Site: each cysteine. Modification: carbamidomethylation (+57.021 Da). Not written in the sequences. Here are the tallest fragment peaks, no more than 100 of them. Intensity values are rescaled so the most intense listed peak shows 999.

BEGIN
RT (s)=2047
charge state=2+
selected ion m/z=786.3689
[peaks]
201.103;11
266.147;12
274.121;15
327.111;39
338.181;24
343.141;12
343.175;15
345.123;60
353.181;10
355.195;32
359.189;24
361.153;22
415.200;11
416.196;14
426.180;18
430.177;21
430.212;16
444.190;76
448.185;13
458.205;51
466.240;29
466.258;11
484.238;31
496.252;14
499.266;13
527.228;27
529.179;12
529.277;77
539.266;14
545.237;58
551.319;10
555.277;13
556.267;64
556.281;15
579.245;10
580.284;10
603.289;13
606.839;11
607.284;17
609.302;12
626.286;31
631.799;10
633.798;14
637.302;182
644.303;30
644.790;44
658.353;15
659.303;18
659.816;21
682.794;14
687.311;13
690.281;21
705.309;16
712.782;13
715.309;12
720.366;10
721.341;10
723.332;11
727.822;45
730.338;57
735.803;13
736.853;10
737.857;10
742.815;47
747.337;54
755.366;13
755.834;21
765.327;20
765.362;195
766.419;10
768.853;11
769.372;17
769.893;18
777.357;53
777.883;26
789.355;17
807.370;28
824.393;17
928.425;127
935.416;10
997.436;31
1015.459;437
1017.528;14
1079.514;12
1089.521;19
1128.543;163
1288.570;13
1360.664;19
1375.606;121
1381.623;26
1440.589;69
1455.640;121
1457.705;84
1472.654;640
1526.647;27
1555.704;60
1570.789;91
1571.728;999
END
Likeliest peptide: VPSCLSYQGNQYR, very strong
PTMs: only the fixed ones
Theoretical neutral mass: 1570.7198 Da
Precursor mass error: +2.2 ppm
Backbone bonds with an ion: 11 of 12
Precursor neutral mass: 1570.723 Da
Residues the ladder does not order: Y12-R13
Marked peaks:
mz,ion
1571.73,prec
1472.65,y12
1015.46,y8
765.36,y6
637.30,y5
1128.54,y9
928.43,y7
1455.64,y12-NH3
1375.61,y11
444.19,b4
556.27,y9-NH3²⁺
345.12,internal-PSC
545.24,internal-PSCLS
777.36,prec-H2O²⁺
458.21,internal-PSCL
727.82,y12-H2O²⁺
644.79,y10²⁺
327.11,internal-PSC-H2O
997.44,y8-H2O
626.29,b6-H2O
644.30,b6
466.24,y3
807.37,b7
338.18,y2
361.15,internal-SCL
426.18,b4-H2O
789.36,b7-H2O
274.12,internal-CL
416.20,a4
539.27,b5-H2O
448.19,internal-SCLS
1288.57,y10
343.14,internal-SCL-H2O
266.15,b3-H2O
935.42,b8
580.28,y4

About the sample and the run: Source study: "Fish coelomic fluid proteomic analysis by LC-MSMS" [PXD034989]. Digestion was done with trypsin. Mass spectrometer used: timsTOF Pro.